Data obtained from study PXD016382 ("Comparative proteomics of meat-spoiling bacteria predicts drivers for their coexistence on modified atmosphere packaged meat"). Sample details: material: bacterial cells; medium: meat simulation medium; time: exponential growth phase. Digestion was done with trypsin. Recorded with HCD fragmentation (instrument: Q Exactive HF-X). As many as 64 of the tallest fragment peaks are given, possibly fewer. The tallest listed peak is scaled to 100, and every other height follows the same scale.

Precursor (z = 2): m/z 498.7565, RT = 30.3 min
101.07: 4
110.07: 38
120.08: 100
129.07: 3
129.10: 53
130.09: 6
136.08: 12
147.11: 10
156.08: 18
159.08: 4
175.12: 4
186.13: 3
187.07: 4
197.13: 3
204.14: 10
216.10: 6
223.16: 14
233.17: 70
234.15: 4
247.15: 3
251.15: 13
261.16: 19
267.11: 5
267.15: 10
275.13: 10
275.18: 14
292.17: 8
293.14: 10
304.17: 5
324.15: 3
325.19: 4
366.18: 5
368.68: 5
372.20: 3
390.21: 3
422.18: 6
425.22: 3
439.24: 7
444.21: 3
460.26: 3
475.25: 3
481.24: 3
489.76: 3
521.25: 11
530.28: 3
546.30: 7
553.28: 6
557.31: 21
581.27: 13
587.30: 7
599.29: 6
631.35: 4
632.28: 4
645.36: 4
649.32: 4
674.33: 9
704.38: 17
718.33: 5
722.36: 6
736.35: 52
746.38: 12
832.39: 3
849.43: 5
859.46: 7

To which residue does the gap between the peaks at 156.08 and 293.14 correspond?
The two peaks differ by 137.06; this matches histidine (H), residue mass 137.06.

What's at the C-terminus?
H (histidine).

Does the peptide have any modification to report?
None.

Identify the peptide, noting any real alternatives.
FLSQVEHH - high, 99%

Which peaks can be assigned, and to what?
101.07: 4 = Imm-Q
110.07: 38 = Imm-H
120.08: 100 = Imm-F
129.07: 3 = none
129.10: 53 = none
130.09: 6 = none
136.08: 12 = none
147.11: 10 = none
156.08: 18 = y1+
159.08: 4 = none
175.12: 4 = none
186.13: 3 = none
187.07: 4 = none
197.13: 3 = none
204.14: 10 = none
216.10: 6 = internal-SQ
223.16: 14 = none
233.17: 70 = a2+
234.15: 4 = none
247.15: 3 = none
251.15: 13 = none
261.16: 19 = b2+
267.11: 5 = internal-EH
267.15: 10 = none
275.13: 10 = y2-H2O+
275.18: 14 = none
292.17: 8 = none
293.14: 10 = y2+
304.17: 5 = none
324.15: 3 = none
325.19: 4 = none
366.18: 5 = none
368.68: 5 = y6++
372.20: 3 = none
390.21: 3 = none
422.18: 6 = y3+
425.22: 3 = y7++
439.24: 7 = none
444.21: 3 = none
460.26: 3 = none
475.25: 3 = none
481.24: 3 = none
489.76: 3 = none
521.25: 11 = y4+
530.28: 3 = none
546.30: 7 = none
553.28: 6 = none
557.31: 21 = b5-H2O+
581.27: 13 = none
587.30: 7 = none
599.29: 6 = none
631.35: 4 = none
632.28: 4 = y5-NH3+
645.36: 4 = none
649.32: 4 = y5+
674.33: 9 = none
704.38: 17 = none
718.33: 5 = y6-H2O+
722.36: 6 = none
736.35: 52 = y6+
746.38: 12 = none
832.39: 3 = none
849.43: 5 = y7+
859.46: 7 = none
Looks chimeric with: HLDGLADAGK [z=2] - y1+ 147.11, y2+ 204.14, b2+ 251.15, y3+ 275.18, b3+ 366.18, y4+ 390.21, y7+ 631.35, b7+ 722.36, y8+ 746.38, y9+ 859.46